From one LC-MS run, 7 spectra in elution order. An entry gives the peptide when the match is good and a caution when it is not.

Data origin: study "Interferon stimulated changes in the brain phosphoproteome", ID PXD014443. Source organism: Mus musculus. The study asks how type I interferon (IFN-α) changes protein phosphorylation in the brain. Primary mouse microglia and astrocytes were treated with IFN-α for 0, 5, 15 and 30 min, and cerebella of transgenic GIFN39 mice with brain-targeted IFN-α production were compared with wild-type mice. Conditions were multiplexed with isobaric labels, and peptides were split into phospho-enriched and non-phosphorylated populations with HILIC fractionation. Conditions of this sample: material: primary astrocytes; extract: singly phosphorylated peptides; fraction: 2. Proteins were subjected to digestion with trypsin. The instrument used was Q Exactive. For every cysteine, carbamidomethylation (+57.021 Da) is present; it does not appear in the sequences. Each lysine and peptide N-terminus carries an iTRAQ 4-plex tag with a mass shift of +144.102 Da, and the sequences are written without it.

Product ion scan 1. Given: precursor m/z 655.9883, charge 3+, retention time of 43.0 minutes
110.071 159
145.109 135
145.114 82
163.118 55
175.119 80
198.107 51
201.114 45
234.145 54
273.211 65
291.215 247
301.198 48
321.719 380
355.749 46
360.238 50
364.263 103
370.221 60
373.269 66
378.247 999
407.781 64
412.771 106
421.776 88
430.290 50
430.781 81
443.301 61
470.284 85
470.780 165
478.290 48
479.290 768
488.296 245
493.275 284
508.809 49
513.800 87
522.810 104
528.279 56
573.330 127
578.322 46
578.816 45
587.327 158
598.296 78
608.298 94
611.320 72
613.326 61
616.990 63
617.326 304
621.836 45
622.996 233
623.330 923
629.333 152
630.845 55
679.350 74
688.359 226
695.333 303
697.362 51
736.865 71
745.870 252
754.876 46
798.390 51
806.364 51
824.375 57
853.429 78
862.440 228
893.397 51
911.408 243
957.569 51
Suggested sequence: RKS[Phospho]LSDSESDDSK
Certainty: probable
Alternative assignments: RKSLS[Phospho]DSESDDSK - outside chance
Peaks accounted for (best match):
m/z 145.109: whole tag
m/z 291.215: y1
m/z 321.719: b3-H3PO4++
m/z 360.238: y2-H2O
m/z 378.247: y2
m/z 421.776: b5-H3PO4++
m/z 479.290: b6-H3PO4++
m/z 493.275: y3
m/z 522.810: b7-H3PO4++
m/z 528.279: b6++
m/z 587.327: b8-H3PO4++
m/z 608.298: y4
m/z 623.330: parent-H3PO4+++
m/z 630.845: b9-H3PO4++
m/z 688.359: b10-H3PO4++
m/z 695.333: y5
m/z 745.870: b11-H3PO4++
m/z 806.364: y6-H2O
m/z 824.375: y6
m/z 893.397: y7-H2O
m/z 911.408: y7
m/z 957.569: b6-H3PO4

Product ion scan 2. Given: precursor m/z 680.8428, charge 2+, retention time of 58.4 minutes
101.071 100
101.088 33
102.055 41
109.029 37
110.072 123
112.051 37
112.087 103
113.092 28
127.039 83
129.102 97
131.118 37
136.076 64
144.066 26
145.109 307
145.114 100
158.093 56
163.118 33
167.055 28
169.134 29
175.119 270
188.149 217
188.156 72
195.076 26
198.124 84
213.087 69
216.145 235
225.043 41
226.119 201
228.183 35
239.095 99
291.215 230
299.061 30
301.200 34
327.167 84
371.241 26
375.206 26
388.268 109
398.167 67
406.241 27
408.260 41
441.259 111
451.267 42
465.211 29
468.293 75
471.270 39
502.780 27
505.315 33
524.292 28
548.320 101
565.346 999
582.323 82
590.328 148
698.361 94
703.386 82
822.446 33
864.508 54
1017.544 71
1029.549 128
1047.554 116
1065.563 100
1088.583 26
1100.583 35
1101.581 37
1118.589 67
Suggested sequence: APQTSS[Phospho]PPPVR
Certainty: uncertain
Alternative assignments: APQT[Phospho]SSPPPVR - uncertain; APQTS[Phospho]SPPPVR - outside chance
Peaks accounted for (best match):
m/z 101.071: Imm-Q
m/z 112.087: Imm-R-NH3
m/z 145.109: whole tag
m/z 158.093: y1-NH3
m/z 175.119: y1
m/z 188.149: a1
m/z 198.124: int(PQ-CO)
m/z 216.145: b1
m/z 226.119: int(PQ)
m/z 327.167: int(PQT)
m/z 371.241: y3
m/z 441.259: b3
m/z 451.267: y4-NH3
m/z 468.293: y4
m/z 524.292: b4-H2O
m/z 548.320: y5-NH3
m/z 565.346: y5
m/z 698.361: b6-H3PO4
m/z 822.446: y8-H3PO4
m/z 1047.554: y10-H3PO4
m/z 1088.583: b10-H3PO4

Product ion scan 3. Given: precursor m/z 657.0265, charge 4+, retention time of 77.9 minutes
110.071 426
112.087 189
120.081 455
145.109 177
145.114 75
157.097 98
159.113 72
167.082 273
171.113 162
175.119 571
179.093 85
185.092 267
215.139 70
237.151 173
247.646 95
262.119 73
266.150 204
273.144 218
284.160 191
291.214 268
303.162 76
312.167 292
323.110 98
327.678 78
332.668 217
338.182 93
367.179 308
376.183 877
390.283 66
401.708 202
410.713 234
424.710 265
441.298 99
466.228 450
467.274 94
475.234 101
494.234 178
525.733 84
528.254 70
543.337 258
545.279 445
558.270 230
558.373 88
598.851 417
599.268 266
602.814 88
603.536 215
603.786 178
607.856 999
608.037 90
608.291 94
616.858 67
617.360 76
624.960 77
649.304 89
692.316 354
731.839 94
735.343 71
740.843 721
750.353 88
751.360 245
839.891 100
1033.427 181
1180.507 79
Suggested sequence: ERDHS[Phospho]PTPSVFNS[Phospho]DEERYR
Certainty: secure
Peaks accounted for:
m/z 110.071: Imm-H
m/z 112.087: Imm-R-NH3
m/z 120.081: Imm-F
m/z 145.109: whole tag
m/z 157.097: int(PS-CO)
m/z 167.082: int(PS-H2O)
m/z 175.119: y1
m/z 185.092: int(PS)
m/z 247.646: y3++
m/z 262.119: int(FN)
m/z 266.150: int(PSV-H2O)
m/z 273.144: b3++
m/z 284.160: int(PSV)
m/z 303.162: y4-H2O++
m/z 312.167: y4++
m/z 332.668: b4-H2O++
m/z 338.182: y2
m/z 376.183: b5-H3PO4++
m/z 424.710: b6-H3PO4++
m/z 475.234: b7-H3PO4++
m/z 525.733: y8-H3PO4++
m/z 528.254: b3-NH3
m/z 545.279: b3
m/z 599.268: y9-H3PO4++
m/z 692.316: y11-H3PO4++
m/z 735.343: y5-NH3
m/z 740.843: y12-H3PO4++
m/z 751.360: b5-H3PO4
m/z 839.891: y14-H3PO4++

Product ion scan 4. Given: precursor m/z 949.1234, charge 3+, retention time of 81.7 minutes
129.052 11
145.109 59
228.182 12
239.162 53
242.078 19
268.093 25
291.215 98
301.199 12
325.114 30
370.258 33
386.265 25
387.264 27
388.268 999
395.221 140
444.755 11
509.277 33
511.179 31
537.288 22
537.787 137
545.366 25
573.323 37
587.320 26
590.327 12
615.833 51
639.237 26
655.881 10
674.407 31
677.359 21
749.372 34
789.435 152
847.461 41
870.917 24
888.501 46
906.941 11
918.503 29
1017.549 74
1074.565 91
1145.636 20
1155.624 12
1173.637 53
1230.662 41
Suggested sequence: QKEDVEGVGTS[Phospho]DGEGAAGLSSDPK
Certainty: favoured
Alternative assignments: QKEDVEGVGT[Phospho]SDGEGAAGLSSDPK - outside chance
Peaks accounted for (best match):
m/z 145.109: whole tag
m/z 291.215: y1
m/z 370.258: y2-H2O
m/z 388.268: y2
m/z 395.221: b4++
m/z 444.755: b5++
m/z 509.277: b6++
m/z 537.787: b7++
m/z 545.366: b2
m/z 587.320: b8++
m/z 590.327: y4
m/z 615.833: b9++
m/z 674.407: b3
m/z 677.359: y5
m/z 789.435: b4
m/z 847.461: y7
m/z 888.501: b5
m/z 918.503: y8
m/z 1017.549: b6
m/z 1074.565: b7
m/z 1145.636: a8
m/z 1155.624: b8-H2O
m/z 1173.637: b8
m/z 1230.662: b9

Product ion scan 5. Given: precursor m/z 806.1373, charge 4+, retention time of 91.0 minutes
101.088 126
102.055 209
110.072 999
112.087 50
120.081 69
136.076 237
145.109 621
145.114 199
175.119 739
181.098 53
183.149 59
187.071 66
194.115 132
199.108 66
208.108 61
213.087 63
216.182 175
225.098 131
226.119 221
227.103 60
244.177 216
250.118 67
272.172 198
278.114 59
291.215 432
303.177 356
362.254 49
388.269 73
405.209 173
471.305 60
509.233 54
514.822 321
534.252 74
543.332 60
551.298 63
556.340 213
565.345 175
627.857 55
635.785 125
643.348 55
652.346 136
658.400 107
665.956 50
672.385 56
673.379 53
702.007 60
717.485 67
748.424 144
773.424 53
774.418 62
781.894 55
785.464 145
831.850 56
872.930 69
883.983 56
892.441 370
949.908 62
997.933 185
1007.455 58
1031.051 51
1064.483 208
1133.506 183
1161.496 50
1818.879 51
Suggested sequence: VLGGLGKDTPPQGEESHS[Phospho]GDGSTLETER
Certainty: probable
Peaks accounted for:
m/z 102.055: Imm-E
m/z 110.072: Imm-H
m/z 112.087: Imm-R-NH3
m/z 145.109: whole tag
m/z 175.119: y1
m/z 181.098: int(TP-H2O)
m/z 187.071: int(GE)
m/z 199.108: int(TP)
m/z 216.182: a1
m/z 225.098: int(SH)
m/z 226.119: int(PQ)
m/z 244.177: b1
m/z 405.209: y3
m/z 471.305: b4
m/z 509.233: int(PPQGE)
m/z 514.822: b8++
m/z 534.252: y4
m/z 556.340: b9-H2O++
m/z 565.345: b9++
m/z 635.785: y12-H3PO4++
m/z 883.983: b15++
m/z 892.441: y8
m/z 997.933: y19-H3PO4++
m/z 1007.455: y9
m/z 1064.483: y10
m/z 1133.506: y11-H3PO4

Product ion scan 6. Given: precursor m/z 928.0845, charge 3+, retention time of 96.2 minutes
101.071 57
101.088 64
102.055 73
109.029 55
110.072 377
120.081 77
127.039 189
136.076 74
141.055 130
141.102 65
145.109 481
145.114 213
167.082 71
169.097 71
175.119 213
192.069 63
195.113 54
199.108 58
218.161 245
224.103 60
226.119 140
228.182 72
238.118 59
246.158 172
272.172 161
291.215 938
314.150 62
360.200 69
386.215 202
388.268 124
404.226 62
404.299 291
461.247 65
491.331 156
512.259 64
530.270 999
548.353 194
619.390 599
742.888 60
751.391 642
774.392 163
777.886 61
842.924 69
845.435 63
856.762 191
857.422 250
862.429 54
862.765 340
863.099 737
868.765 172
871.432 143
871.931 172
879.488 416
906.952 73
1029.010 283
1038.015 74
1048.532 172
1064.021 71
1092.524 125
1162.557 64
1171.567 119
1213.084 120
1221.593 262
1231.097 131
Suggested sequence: TGTGS[Phospho]PFAGNS[Phospho]PAREGEQDAGSLK
Certainty: secure
Peaks accounted for:
m/z 101.071: Imm-Q
m/z 102.055: Imm-E
m/z 120.081: Imm-F
m/z 141.102: int(PA-CO)
m/z 145.109: whole tag
m/z 169.097: int(PA)
m/z 218.161: a1
m/z 246.158: b1
m/z 291.215: y1
m/z 386.215: b3-H2O
m/z 404.226: b3
m/z 404.299: y2
m/z 461.247: b4
m/z 491.331: y3
m/z 530.270: b5-H3PO4
m/z 548.353: y4
m/z 619.390: y5
m/z 751.391: y13++
m/z 774.392: b7-H3PO4
m/z 842.924: y15-H3PO4++
m/z 845.435: b8-H3PO4
m/z 871.432: y16-H3PO4++
m/z 871.931: y16-H3PO4++ M+1
m/z 906.952: y17-H3PO4++
m/z 1029.010: y19-H3PO4++
m/z 1048.532: y9

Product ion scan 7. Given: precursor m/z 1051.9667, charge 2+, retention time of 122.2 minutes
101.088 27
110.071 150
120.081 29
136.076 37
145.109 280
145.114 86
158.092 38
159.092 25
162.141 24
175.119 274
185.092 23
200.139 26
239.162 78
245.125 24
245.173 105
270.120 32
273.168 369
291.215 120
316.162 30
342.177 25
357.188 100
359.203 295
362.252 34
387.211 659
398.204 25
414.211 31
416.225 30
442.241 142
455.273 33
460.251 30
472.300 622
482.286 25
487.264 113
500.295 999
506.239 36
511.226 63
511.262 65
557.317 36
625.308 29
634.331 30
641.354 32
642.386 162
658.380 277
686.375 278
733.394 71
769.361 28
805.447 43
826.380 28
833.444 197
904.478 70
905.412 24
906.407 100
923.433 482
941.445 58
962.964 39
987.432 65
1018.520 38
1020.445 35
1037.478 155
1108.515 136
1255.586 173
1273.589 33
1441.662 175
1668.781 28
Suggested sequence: QNLWFANPGGS[Phospho]NSM[Oxidation]PSR
Certainty: uncertain
Alternative assignments: QNLWFANPGGSNS[Phospho]M[Oxidation]PSR - uncertain
Peaks accounted for (best match):
m/z 120.081: Imm-F
m/z 145.109: whole tag
m/z 158.092: y1-NH3
m/z 159.092: Imm-W
m/z 175.119: y1
m/z 185.092: int(PS)
m/z 245.125: y2-NH3
m/z 245.173: a1
m/z 273.168: b1
m/z 342.177: y3-NH3
m/z 359.203: y3
m/z 387.211: b2
m/z 414.211: int(NLW)
m/z 442.241: y4-CH4SO
m/z 472.300: a3
m/z 482.286: b3-H2O
m/z 500.295: b3
m/z 506.239: y4
m/z 658.380: a4
m/z 686.375: b4
m/z 805.447: a5
m/z 833.444: b5
m/z 904.478: b6
m/z 987.432: y10-H3PO4
m/z 1018.520: b7